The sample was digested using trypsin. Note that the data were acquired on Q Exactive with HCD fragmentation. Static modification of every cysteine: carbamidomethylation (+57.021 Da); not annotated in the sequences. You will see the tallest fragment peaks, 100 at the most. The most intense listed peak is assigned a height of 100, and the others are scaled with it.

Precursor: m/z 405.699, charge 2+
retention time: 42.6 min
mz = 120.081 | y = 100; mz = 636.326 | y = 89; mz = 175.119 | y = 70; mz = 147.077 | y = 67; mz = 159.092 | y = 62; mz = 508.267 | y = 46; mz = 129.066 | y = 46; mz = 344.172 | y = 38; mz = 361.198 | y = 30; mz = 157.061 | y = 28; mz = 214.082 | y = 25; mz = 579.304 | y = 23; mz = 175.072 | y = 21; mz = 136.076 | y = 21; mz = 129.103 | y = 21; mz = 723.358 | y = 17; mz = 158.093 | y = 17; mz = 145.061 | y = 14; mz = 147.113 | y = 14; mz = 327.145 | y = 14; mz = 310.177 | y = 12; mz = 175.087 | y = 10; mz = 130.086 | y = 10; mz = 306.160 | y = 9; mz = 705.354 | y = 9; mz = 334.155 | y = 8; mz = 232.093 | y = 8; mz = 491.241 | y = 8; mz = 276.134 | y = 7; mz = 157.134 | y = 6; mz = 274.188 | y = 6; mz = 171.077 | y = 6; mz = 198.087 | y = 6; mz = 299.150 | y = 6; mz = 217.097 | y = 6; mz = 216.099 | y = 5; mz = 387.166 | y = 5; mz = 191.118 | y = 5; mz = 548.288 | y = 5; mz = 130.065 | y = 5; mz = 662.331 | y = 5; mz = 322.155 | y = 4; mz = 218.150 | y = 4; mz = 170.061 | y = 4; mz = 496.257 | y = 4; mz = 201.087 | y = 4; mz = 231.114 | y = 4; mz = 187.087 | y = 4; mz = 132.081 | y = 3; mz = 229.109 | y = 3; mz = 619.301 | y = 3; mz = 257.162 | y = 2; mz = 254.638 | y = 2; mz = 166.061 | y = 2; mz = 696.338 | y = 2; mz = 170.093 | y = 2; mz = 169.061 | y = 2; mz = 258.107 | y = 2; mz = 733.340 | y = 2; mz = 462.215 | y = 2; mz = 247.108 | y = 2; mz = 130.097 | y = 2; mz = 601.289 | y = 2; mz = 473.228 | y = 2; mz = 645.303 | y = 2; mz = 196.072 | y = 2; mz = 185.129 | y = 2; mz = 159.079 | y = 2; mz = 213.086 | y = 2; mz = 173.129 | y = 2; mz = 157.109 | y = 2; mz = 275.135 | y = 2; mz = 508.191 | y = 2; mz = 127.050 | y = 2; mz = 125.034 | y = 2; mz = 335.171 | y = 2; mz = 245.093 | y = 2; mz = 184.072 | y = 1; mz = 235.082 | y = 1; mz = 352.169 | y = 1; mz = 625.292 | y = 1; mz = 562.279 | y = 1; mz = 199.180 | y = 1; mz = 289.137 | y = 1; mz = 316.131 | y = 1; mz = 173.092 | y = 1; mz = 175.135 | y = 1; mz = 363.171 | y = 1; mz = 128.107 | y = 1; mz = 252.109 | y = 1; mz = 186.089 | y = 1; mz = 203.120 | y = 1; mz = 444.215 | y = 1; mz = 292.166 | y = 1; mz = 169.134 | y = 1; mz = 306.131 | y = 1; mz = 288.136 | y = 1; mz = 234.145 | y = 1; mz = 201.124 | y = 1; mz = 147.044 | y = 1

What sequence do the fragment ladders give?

Charge 2+ and m/z 405.699 put the neutral mass of the precursor at 809.383 Da.

y ions, from the C-terminus, starting at water plus a proton (19.018):
y1 175.119: +156.101 = R
y2 361.198: +186.079 = W
y3 508.267: +147.069 = F
y4 579.304: +71.037 = A
y5 636.326: +57.022 = G
y6 723.358: +87.032 = S
Last y ion to whole peptide (MH+): 87.03 = S

b series (read from the N-terminus; start 1.007, a proton):
b2 175.072: +174.065 = perhaps S + S
b3 232.093: +57.021 = G

We match the spectrum to SSGAFWR, calculated mass 809.382 Da.

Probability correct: 99%
Ions assigned: y1+ (175.119); y2+ (361.198); y3+ (508.267); y4+ (579.304); y5+ (636.326); y6+ (723.358); b2+ (175.072); b3+ (232.093); y1-H2O+ (157.109); y1-NH3+ (158.093); y2-NH3+ (344.172); y3-NH3+ (491.241); y4-NH3+ (562.279); y5-NH3+ (619.301); y6-H2O+ (705.354); b2-H2O+ (157.061); b3-H2O+ (214.082); a2+ (147.077); int SG-H2O (127.050); int GA (129.066); int SG (145.061); int SGA-H2O (198.087); int SGA (216.099); int GAF (276.134); int FW-CO (306.160); int FW (334.155); int GAFW (462.215); Imm-F (120.081); Imm-W (159.092)